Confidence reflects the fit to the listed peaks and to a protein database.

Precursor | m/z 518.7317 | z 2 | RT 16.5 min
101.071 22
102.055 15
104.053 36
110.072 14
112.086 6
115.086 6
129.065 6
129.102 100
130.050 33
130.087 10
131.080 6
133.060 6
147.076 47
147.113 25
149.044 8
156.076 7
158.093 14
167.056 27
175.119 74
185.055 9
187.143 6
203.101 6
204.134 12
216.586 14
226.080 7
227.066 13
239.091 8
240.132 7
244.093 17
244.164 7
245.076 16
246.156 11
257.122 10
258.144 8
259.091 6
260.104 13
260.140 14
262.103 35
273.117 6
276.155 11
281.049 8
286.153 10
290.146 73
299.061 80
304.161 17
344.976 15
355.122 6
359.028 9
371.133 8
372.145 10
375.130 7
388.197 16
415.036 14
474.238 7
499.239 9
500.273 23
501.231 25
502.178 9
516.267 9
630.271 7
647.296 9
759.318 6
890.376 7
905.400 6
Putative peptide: MKQQMQDQ (prob. 99%)
PTMs: none
Elemental formula: C40H69N13O15S2
Precursor error: +1.1 ppm
Share of listed intensity explained: 29%
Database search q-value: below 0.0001
From protein: Septin-5 (SEPTIN5, Q99719)
Protein positions: 362-369
Species: Homo sapiens
Fragment annotation:
immonium Q 101.071
immonium M 104.053
y1-H2O 129.065
y1-NH3 130.050
y1 147.076
y2-H2O 244.093
y2-NH3 245.076
b2 260.140
y2 262.103
y3-H2O 372.145
internal MQD 375.130
b3 388.197
b4-NH3 499.239
b4 516.267
b5-NH3 630.271
b5 647.296
y6-H2O 759.318
b7 890.376
y7 905.400

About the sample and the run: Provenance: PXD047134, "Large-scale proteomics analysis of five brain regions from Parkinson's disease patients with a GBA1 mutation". Taxonomy: Homo sapiens. Sample conditions: material: brain tissue; clinical group: idiopathic Parkinson's disease. The enzyme used for digestion was trypsin. Tandem mass spectra were obtained on Q Exactive HF by means of HCD fragmentation.